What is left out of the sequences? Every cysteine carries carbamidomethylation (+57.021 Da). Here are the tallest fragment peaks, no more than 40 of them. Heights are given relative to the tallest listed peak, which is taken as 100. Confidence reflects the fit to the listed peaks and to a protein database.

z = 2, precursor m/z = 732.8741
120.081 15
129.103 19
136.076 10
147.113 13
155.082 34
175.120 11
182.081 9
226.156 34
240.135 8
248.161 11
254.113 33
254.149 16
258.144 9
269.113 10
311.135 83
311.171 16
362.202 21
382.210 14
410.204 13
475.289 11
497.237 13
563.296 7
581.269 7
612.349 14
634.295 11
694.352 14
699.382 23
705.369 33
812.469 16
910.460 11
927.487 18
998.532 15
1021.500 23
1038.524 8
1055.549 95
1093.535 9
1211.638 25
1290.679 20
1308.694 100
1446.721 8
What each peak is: 1308.694 [y13]; 1055.549 [y10]; 311.135 [b4]; 155.082 [internal-PG]; 254.113 [b3]; 1211.638 [y12]; 699.382 [y6]; 362.202 [y3]; 1290.679 [y13-H2O]; 129.103 [y1-H2O]; 927.487 [y8]; 812.469 [y7]; 311.171 [internal-PGVG]; 254.149 [internal-PGV]; 998.532 [y9]; 382.210 [a5]; 612.349 [y5]; 410.204 [b5]; 497.237 [internal-PGVGAD]; 147.113 [y1]; 248.161 [y2]; 910.460 [y8-NH3]; 475.289 [y4]; 1038.524 [y10-NH3]
Candidate: [+27.9949]-GAPGVGADLSHINTK, good
Modified residues: formylation on the N-terminus
Elemental formula: C62H101N19O22
Theoretical neutral mass: 1463.7369 Da
Precursor error: -2.2 ppm
Intensity explained: 75%
Protein: Malate dehydrogenase (SMACR_08400, A0A8S8ZBS2)
Location: 54-68
Taxon: Sordaria macrospora

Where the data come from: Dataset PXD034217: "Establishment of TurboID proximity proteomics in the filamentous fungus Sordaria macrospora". Sample source (organism): Sordaria macrospora. Sample conditions: material: mycelium; medium: Sordaria Westergaard's medium with 50 nM biotin and 40 mg/L arginine; time: 4 days growth; treatment: biotin boost 10 µM, 30 min; extract: biotin affinity purification (Strep-Tactin). Cleavage enzyme: trypsin. Measurements were performed with Q Exactive HF as the instrument. Multiply charged fragments may be listed at their singly charged m/z, since the data were charge-deconvoluted.